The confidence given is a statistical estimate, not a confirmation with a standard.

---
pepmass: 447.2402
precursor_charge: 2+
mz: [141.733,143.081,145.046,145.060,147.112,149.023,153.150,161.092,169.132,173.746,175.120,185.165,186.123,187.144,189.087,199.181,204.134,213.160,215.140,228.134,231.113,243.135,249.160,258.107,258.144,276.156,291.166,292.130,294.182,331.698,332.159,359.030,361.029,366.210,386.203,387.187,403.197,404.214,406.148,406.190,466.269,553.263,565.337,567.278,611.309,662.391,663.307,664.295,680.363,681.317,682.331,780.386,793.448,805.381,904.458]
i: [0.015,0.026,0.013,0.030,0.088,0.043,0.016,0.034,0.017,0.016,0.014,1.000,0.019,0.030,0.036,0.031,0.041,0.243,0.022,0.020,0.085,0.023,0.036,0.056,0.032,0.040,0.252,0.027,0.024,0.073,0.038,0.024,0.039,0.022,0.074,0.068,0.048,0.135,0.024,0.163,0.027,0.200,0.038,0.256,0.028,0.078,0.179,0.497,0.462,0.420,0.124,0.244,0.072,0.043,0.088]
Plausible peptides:
* LVQFDSGK (prob. 0.99)
Formula: C40H64N10O13 | Calculated monoisotopic mass: 892.4654 Da | Precursor error: +0.5 ppm | Explained intensity: 59% | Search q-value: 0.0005 | From protein: E1A-binding protein p400 (EP400, Q96L91) | Position in protein: 1892-1899
Fragment ions:
| m/z | ion |
|---|---|
| 145.060 | internal-SG |
| 147.112 | y1 |
| 185.165 | a2 |
| 186.123 | y2-H2O |
| 204.134 | y2 |
| 213.160 | b2 |
| 228.134 | internal-VQ |
| 291.166 | y3 |
| 332.159 | y6-H2O²⁺ |
| 406.190 | y4 |
| 553.263 | y5 |
| 663.307 | y6-H2O |
| 664.295 | y6-NH3 |
| 681.317 | y6 |
| 780.386 | y7 |

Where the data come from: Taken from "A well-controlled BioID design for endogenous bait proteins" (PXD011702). Species: Homo sapiens. Experimental condition: strain: HCT116; material: cells; treatment: doxorubicin and biotin; dose: doxorubicin 1 µM; biotin 50 µM; time: 24 h; medium: McCoy's 5A with dialyzed FBS; extract: streptavidin enrichment of biotinylated proteins. Proteins were digested with trypsin. Tandem mass spectra were obtained on Q Exactive. The peak lists were processed by MaxQuant, which moves fragments of known charge to their 1+ m/z.